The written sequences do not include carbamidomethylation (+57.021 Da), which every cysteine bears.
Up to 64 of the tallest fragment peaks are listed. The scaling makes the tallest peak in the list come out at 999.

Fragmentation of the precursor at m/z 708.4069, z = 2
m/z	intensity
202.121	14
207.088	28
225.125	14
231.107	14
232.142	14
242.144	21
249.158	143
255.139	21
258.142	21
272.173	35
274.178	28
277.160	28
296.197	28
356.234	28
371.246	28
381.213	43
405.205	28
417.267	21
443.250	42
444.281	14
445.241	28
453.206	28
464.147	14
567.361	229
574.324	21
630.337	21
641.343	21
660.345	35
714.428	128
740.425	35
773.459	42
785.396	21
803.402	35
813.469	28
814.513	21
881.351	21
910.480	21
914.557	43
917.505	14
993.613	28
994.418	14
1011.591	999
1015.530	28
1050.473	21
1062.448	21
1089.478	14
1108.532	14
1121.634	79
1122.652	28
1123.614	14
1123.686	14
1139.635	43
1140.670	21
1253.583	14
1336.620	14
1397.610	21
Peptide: YLQPTVFPVVPR
Posterior probability: 99%
Theoretical neutral mass: 1414.7973 Da | Error: +1.4 ppm | Neutral mass: 1414.799 Da | Order not shown by the fragments: Y1-L2, T5-V6, P8-V9, P11-R12
Peak annotations:
202.121	14	?
207.088	28	?
225.125	14	?
231.107	14	?
232.142	14	?
242.144	21	?
249.158	143	a2+
255.139	21	?
258.142	21	?
272.173	35	y2+
274.178	28	?
277.160	28	b2+
296.197	28	int. PVV
356.234	28	?
371.246	28	y3+
381.213	43	?
405.205	28	?
417.267	21	?
443.250	42	?
444.281	14	?
445.241	28	?
453.206	28	?
464.147	14	?
567.361	229	y5+
574.324	21	?
630.337	21	?
641.343	21	?
660.345	35	?
714.428	128	y6+
740.425	35	?
773.459	42	?
785.396	21	?
803.402	35	?
813.469	28	?
814.513	21	?
881.351	21	?
910.480	21	?
914.557	43	y8+
917.505	14	?
993.613	28	?
994.418	14	?
1011.591	999	y9+
1015.530	28	?
1050.473	21	?
1062.448	21	?
1089.478	14	?
1108.532	14	?
1121.634	79	y10-H2O+
1122.652	28	y10-NH3+
1123.614	14	?
1123.686	14	?
1139.635	43	y10+
1140.670	21	?
1253.583	14	?
1336.620	14	?
1397.610	21	?

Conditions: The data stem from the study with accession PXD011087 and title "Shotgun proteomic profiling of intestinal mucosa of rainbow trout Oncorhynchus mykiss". In terms of species, the sample is from Oncorhynchus mykiss. Sample conditions: material: posterior intestinal mucosa; treatment: Yersinia ruckeri biotype 1 (CSF007-82) bath exposure; time: 3 days post exposure; extract: FASP tryptic digest. Proteolysis: trypsin. The instrument used was TripleTOF 5600.